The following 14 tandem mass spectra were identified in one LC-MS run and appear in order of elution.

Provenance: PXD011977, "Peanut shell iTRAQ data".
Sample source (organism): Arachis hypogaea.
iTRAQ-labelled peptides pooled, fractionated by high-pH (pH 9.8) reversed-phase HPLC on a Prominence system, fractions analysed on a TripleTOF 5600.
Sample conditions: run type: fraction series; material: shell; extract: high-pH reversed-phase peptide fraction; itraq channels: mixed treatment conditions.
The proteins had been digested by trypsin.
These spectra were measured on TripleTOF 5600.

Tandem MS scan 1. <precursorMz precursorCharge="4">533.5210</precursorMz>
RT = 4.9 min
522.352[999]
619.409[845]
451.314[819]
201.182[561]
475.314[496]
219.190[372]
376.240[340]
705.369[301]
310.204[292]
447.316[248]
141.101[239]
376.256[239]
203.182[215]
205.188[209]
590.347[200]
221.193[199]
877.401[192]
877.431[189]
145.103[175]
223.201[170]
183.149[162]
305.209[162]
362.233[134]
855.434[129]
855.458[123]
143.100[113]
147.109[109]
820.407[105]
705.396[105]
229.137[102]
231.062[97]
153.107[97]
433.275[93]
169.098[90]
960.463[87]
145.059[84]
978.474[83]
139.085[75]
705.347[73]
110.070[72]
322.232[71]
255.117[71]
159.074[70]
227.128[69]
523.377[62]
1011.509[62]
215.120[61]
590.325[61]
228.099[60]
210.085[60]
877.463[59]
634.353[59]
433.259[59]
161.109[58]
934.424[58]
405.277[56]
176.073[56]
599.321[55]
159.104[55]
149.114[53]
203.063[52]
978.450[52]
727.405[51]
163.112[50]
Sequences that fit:
#1 [+304.2054]-GASGGSSDQIDSNAEK[+304.2054] (strong, 90%)
Modifications: an iTRAQ 8-plex tag on the N-terminus and an iTRAQ 8-plex tag on K16
Precursor neutral mass: 2130.055 Da
Annotated peaks:
  451.31 y1
  362.23 b1
  433.28 b2
  634.35 b5
  405.28 a2

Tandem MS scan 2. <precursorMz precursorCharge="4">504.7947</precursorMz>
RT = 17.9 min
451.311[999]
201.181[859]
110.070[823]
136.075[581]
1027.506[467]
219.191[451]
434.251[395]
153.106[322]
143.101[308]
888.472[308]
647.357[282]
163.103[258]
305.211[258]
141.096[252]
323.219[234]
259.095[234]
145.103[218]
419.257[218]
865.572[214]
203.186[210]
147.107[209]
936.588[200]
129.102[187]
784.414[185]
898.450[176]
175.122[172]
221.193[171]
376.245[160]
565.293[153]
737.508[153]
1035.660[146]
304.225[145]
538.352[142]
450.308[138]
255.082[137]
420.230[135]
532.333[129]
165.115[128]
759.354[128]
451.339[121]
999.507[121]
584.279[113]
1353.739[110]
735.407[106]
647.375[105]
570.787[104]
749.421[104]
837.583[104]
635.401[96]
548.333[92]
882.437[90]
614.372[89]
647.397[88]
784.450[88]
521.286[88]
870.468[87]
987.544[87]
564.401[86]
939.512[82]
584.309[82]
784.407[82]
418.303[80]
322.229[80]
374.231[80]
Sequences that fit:
#1 [+304.2054]-NIDHNEIVNVIK[+304.2054] (very strong, 99%)
Modifications: an iTRAQ 8-plex tag on the N-terminus and an iTRAQ 8-plex tag on K12
Precursor neutral mass: 2015.150 Da
Annotated peaks:
  451.31 y1
  110.07 Imm-H
  1027.51 b6
  305.21 whole tag
  419.26 b1
  784.41 b4
  898.45 b5
  532.33 b2
  999.51 a6
  647.38 b3
  570.79 b7 2+
  870.47 a5
  564.40 y2

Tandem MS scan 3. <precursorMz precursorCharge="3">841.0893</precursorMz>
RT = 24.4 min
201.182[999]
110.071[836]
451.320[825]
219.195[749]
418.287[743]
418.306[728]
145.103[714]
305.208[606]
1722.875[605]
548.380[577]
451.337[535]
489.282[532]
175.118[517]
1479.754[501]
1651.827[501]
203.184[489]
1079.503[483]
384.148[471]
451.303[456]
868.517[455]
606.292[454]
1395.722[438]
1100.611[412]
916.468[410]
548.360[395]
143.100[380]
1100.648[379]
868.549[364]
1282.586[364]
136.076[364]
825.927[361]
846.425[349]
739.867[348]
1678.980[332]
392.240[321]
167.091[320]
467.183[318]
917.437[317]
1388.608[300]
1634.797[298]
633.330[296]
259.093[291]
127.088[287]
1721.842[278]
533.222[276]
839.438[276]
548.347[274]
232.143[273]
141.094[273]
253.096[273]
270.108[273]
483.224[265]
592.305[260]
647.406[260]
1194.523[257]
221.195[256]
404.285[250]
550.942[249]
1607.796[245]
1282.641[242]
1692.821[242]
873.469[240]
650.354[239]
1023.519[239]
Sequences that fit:
#1 [+304.2054]-LPELNVYGHDYPTNDGSAVR (strong, 90%)
Modifications: an iTRAQ 8-plex tag on the N-terminus
Precursor neutral mass: 2520.246 Da
Annotated peaks:
  110.07 Imm-H
  305.21 whole tag
  175.12 y1
  1079.50 y10
  136.08 Imm-Y
  1388.61 y13
  1194.52 y11

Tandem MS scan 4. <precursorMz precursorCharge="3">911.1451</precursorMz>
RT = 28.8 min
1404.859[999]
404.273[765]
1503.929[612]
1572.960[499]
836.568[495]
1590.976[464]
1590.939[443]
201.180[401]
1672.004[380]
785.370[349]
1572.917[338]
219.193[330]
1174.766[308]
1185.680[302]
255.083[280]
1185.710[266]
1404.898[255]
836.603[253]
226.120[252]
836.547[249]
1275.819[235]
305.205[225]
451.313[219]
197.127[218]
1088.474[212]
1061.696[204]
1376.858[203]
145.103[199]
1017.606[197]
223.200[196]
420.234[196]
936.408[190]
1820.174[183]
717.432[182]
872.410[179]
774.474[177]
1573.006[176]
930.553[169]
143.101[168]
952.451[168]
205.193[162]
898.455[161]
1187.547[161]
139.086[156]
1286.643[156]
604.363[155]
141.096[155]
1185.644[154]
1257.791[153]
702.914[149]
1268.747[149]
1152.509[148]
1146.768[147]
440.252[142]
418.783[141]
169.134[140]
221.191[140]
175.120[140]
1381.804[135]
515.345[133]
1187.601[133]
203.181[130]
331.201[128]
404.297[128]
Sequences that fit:
#1 [+304.2054]-DAILGVGSPAPVVVSEGANTM[+15.9949]DVGR (strong, 90%)
Modifications: an iTRAQ 8-plex tag on the N-terminus and oxidation on M21
Precursor neutral mass: 2730.413 Da
Annotated peaks:
  1185.68 b10
  1017.61 b8
  420.23 b1
  936.41 y9
  717.43 b4
  774.47 b5
  930.55 b7
  1286.64 y13-CH4SO
  604.36 b3
  1152.51 y11
  175.12 y1
  1381.80 b12

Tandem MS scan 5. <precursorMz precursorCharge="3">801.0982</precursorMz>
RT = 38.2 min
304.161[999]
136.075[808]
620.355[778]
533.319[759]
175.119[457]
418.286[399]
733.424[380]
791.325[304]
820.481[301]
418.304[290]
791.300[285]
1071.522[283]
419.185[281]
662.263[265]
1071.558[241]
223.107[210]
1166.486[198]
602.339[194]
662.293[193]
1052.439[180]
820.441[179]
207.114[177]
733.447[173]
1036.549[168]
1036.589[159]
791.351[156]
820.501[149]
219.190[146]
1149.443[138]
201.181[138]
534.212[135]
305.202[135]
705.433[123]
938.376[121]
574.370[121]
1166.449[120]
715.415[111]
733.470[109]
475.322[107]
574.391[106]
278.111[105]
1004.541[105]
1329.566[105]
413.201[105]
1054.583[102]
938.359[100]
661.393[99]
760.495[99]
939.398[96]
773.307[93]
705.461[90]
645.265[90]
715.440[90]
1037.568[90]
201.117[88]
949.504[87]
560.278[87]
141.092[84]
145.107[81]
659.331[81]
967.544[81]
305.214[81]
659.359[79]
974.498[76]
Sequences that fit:
#1 [+304.2054]-IGVSVEDAAALPSLDVAGEQR (strong, 90%)
Modifications: an iTRAQ 8-plex tag on the N-terminus
Precursor neutral mass: 2400.273 Da
Annotated peaks:
  175.12 y1
  418.30 b1
  1071.56 y10
  475.32 b2
  574.39 b3
  1004.54 b7
  760.50 b5
  560.28 y5
  305.21 whole tag
  659.36 y6
  974.50 y9

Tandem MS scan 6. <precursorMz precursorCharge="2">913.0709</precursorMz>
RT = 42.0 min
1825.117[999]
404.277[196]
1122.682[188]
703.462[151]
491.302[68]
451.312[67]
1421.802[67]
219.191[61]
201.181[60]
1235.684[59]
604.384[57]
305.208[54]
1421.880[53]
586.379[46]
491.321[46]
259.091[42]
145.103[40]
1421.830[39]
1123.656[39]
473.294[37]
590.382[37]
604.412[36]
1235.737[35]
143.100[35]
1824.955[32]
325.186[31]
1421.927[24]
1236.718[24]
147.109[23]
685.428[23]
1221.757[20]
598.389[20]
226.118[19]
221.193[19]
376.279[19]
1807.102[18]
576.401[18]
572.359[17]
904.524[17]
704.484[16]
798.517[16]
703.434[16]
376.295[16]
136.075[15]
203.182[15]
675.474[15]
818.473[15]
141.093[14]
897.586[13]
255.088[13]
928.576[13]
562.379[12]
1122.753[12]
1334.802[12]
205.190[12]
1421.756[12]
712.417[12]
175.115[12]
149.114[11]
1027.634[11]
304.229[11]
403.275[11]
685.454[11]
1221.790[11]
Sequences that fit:
#1 [+304.2054]-VSIVPQVLSFK[+304.2054] (very strong, 99%)
Modifications: an iTRAQ 8-plex tag on the N-terminus and an iTRAQ 8-plex tag on K11
Precursor neutral mass: 1824.127 Da
Annotated peaks:
  404.28 b1
  1122.68 y7
  703.46 b4
  451.31 y1
  1421.88 y10
  586.38 b3-H2O
  491.32 b2
  473.29 b2-H2O
  325.19 internal VPQ
  685.43 y3
  1221.76 y8
  598.39 y2
  576.40 a3
  798.52 y4
  675.47 a4
  897.59 y5
  928.58 b6
  1027.63 b7
  685.45 b4-H2O

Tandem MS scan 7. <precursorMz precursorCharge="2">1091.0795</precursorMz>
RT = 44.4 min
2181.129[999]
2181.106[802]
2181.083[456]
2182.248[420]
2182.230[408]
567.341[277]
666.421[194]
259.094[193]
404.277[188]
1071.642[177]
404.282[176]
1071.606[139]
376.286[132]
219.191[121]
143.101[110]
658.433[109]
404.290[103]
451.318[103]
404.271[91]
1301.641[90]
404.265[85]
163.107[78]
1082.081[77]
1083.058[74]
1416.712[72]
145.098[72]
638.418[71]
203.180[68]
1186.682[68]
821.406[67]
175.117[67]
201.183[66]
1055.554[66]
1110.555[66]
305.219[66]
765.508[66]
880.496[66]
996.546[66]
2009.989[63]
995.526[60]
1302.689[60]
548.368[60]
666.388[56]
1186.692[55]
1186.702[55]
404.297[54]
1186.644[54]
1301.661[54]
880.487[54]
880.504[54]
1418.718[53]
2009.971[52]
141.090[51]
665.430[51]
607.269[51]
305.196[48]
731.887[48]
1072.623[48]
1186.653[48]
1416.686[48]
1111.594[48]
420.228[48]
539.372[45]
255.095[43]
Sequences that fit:
#1 [+304.2054]-VYVVDDDGNLEGLVTLR (very strong, 99%)
Modifications: an iTRAQ 8-plex tag on the N-terminus
Precursor neutral mass: 2180.144 Da
Annotated peaks:
  567.34 b2
  404.28 b1
  1071.61 y10
  376.29 a1
  1082.08 p-H2O 2+
  638.42 a3
  175.12 y1
  1110.56 b7
  995.53 b6
  1186.64 y11
  1301.66 y12
  880.50 b5
  1416.69 y13

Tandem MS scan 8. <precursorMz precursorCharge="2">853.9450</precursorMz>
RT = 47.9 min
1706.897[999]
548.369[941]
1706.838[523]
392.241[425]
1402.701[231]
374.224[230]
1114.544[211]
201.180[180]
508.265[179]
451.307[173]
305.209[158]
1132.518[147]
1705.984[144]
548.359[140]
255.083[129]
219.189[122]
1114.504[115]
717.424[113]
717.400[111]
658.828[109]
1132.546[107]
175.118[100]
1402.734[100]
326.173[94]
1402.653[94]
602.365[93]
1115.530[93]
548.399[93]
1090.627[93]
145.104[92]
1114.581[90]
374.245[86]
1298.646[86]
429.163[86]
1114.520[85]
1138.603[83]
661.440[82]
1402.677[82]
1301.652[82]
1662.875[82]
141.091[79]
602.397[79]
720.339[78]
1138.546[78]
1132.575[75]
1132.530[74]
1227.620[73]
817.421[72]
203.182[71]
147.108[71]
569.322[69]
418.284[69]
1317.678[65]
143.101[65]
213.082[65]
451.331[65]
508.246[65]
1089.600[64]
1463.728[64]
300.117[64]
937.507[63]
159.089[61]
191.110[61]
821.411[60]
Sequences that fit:
#1 [+304.2054]-TYGFLTPDFWR (strong, 90%)
Modifications: an iTRAQ 8-plex tag on the N-terminus
Precursor neutral mass: 1705.875 Da
Annotated peaks:
  508.27 y3
  305.21 whole tag
  175.12 y1
  1301.65 y10
  720.34 y5
  1138.55 y9
  569.32 b2

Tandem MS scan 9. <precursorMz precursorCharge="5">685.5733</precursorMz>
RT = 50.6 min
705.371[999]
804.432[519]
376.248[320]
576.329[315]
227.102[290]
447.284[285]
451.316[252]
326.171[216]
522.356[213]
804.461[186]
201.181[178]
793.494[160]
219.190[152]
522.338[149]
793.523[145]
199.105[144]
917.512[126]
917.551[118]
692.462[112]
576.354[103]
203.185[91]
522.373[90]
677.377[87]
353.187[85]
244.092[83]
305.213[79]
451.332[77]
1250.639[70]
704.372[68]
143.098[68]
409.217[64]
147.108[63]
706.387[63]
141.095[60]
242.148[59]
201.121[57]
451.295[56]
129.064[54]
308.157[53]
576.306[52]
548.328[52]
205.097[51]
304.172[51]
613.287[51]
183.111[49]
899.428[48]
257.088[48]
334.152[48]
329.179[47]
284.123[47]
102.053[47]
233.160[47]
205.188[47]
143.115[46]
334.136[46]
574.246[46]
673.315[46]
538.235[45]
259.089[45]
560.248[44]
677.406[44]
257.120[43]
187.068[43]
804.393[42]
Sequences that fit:
#1 [+304.2054]-AAEEVIFGEPEVTTGAAGDLQQITGLAK[+304.2054] (strong, 90%)
Modifications: an iTRAQ 8-plex tag on the N-terminus and an iTRAQ 8-plex tag on K28
Precursor neutral mass: 3422.830 Da
Annotated peaks:
  705.37 b4
  804.43 b5
  376.25 b1
  576.33 b3
  227.10 internal EP
  447.28 b2
  451.32 y1
  326.17 internal PEV
  522.36 y2
  793.52 y5
  199.11 internal EP-CO
  917.51 b6
  692.46 y4
  677.38 a4
  244.09 internal AGD
  305.21 whole tag
  1250.64 b9
  242.15 internal LQ
  201.12 internal VT
  129.06 internal GA
  308.16 internal PEV-H2O
  548.33 a3
  205.10 internal FG
  183.11 internal VT-H2O
  284.12 internal GEP
  102.05 Imm-E
  334.14 internal FGE
  259.09 internal EE

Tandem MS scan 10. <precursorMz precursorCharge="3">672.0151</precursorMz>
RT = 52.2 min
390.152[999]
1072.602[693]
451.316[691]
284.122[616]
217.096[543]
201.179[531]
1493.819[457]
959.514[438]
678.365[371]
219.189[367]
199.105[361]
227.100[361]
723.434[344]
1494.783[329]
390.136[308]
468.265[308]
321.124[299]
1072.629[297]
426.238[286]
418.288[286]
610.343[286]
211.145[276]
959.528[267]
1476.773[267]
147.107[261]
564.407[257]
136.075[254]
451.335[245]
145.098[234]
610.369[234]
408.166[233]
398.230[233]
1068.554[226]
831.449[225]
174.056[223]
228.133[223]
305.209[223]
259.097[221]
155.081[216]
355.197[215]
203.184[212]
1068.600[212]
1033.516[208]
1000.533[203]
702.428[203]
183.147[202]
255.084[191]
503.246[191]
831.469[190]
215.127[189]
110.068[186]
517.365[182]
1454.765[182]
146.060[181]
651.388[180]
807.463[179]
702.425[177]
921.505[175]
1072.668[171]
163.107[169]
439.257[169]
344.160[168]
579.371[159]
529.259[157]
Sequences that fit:
#1 [+42.0106]-MFSIPGTGIFNNNQK[+304.2054] (very strong, 99%)
Modifications: acetylation on the N-terminus and an iTRAQ 8-plex tag on K15
Precursor neutral mass: 2013.023 Da
Annotated peaks:
  390.15 b3-H2O
  451.32 y1
  1493.82 y11
  321.12 b2
  1476.77 y11-NH3
  408.17 b3
  1068.55 y6
  174.06 b1
  305.21 whole tag
  355.20 internal SIPG
  807.46 y4
  921.51 y5
  579.37 y2

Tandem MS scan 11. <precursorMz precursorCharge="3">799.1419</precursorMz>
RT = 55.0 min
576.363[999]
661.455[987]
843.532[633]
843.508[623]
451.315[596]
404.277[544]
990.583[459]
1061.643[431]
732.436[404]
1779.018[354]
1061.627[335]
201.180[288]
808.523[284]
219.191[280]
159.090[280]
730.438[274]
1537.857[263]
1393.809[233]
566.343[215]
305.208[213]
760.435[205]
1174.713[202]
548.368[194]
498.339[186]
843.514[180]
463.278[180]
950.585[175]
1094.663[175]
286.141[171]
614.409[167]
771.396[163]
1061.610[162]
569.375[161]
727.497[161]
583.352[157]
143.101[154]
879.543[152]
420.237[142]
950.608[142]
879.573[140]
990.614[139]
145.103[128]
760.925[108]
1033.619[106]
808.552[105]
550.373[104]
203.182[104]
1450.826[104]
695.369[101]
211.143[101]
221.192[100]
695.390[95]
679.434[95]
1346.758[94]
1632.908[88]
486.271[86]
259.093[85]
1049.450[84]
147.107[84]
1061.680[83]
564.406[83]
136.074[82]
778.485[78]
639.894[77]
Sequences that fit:
#1 [+304.2054]-TGIPGIFAIGDVAAFPLK[+304.2054] (very strong, 99%)
Modifications: an iTRAQ 8-plex tag on the N-terminus and an iTRAQ 8-plex tag on K18
Precursor neutral mass: 2394.404 Da
Annotated peaks:
  576.36 b3
  661.46 y3
  843.53 b6
  451.32 y1
  990.58 b7
  1061.63 b8
  808.52 y4
  730.44 b5
  1174.71 b9
  548.37 a3
  463.28 b2
  286.14 internal IGD
  950.61 y6
  879.57 y5
  1346.76 b11
  486.27 internal PGIFA
  564.41 y2
Likely interfering peptide: [+304.2054]-K[+304.2054]IEDAIDGSIQWLDSNQLAEADEFEDK[+304.2054] (5+), giving y2 566.34, y3 695.39, b4 1094.66, b7 1393.81, b8 1450.83, b9 1537.86, b11 1779.02

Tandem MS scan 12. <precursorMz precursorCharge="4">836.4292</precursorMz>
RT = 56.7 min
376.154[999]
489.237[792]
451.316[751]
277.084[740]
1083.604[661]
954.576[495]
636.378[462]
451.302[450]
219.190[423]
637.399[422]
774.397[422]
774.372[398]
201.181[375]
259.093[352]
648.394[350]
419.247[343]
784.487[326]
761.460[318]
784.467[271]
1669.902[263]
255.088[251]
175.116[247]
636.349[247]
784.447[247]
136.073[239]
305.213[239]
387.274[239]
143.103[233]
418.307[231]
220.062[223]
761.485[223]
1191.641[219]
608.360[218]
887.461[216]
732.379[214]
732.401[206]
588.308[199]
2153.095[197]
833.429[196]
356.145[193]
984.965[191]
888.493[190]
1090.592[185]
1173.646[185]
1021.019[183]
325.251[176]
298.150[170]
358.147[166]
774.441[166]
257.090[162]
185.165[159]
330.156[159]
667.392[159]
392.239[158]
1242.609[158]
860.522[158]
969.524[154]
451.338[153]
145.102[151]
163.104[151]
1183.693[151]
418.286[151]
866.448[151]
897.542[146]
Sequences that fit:
#1 [+304.2054]-ITELVNDTLASEESDRFTALTTEDVLR (strong, 90%)
Modifications: an iTRAQ 8-plex tag on the N-terminus
Precursor neutral mass: 3341.688 Da
Annotated peaks:
  648.39 b3
  761.46 b4
  175.12 y1
  387.27 y3
  732.38 y6
  2153.10 y19
  833.43 y7
  984.97 y17 2+
  860.52 b5
  418.29 b1

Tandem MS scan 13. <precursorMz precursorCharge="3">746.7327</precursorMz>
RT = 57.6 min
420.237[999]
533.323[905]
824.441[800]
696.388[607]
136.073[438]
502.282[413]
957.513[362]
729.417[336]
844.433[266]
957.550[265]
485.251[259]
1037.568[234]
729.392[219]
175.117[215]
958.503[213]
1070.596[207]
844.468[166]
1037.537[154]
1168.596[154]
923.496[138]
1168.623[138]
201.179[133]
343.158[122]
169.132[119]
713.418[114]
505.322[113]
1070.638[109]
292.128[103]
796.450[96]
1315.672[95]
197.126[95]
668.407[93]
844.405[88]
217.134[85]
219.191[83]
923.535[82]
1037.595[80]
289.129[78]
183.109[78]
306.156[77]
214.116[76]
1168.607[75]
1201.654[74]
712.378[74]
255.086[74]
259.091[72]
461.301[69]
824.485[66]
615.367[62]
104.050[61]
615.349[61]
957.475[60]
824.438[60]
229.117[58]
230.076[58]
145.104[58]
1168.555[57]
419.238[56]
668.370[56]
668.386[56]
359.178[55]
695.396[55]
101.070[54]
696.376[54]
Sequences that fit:
#1 [+304.2054]-DLYQVNMILDNLPVMR (very strong, 99%)
Modifications: an iTRAQ 8-plex tag on the N-terminus
Precursor neutral mass: 2237.176 Da
Annotated peaks:
  420.24 b1
  533.32 b2
  824.44 b4
  696.39 b3
  136.07 Imm-Y
  502.28 y4
  957.51 y8
  729.42 y6
  844.43 y7
  485.25 y4-NH3
  1037.57 b6
  175.12 y1
  1070.60 y9
  1168.60 b7
  923.50 b5
  343.16 internal LDN
  505.32 a2
  292.13 internal YQ
  796.45 a4
  1315.67 y11
  289.13 y2-NH3
  306.16 y2
  1201.65 y10
  712.38 y6-NH3
  615.37 y5
  104.05 Imm-M
  229.12 internal LD
  230.08 internal DN
  668.39 a3
  101.07 Imm-Q

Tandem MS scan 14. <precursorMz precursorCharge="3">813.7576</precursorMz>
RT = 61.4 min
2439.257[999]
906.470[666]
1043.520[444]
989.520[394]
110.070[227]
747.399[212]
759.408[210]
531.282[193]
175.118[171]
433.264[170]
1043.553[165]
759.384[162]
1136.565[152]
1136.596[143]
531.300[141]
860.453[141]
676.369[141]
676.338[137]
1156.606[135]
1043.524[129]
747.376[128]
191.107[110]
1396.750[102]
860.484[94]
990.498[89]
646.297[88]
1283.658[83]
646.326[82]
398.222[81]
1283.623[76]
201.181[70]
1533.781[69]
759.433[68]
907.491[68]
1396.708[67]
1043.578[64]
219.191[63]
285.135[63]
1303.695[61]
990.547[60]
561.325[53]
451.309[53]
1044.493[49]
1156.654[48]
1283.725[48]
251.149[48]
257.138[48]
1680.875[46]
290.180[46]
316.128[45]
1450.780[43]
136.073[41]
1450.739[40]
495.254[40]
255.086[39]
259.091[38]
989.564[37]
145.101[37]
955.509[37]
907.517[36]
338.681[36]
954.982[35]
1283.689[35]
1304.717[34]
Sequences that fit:
#1 [+304.2054]-QQDALEFFLHFLDQVER (very strong, 99%)
Modifications: an iTRAQ 8-plex tag on the N-terminus
Precursor neutral mass: 2438.251 Da
Annotated peaks:
  2439.26 p
  906.47 y7
  989.52 b6
  110.07 Imm-H
  747.40 b4
  759.41 y6
  531.28 y4
  175.12 y1
  433.26 b1
  1136.60 b7
  676.37 b3
  1156.61 y9
  1043.52 y8
  1396.75 b9
  860.48 b5
  1283.66 b8
  646.33 y5
  398.22 internal FLH
  1533.78 b10
  285.14 internal HF
  1303.70 y10
  561.33 b2
  251.15 internal LH
  257.14 y4-H2O 2+
  1680.88 b11
  1450.74 y11
  954.98 b13 2+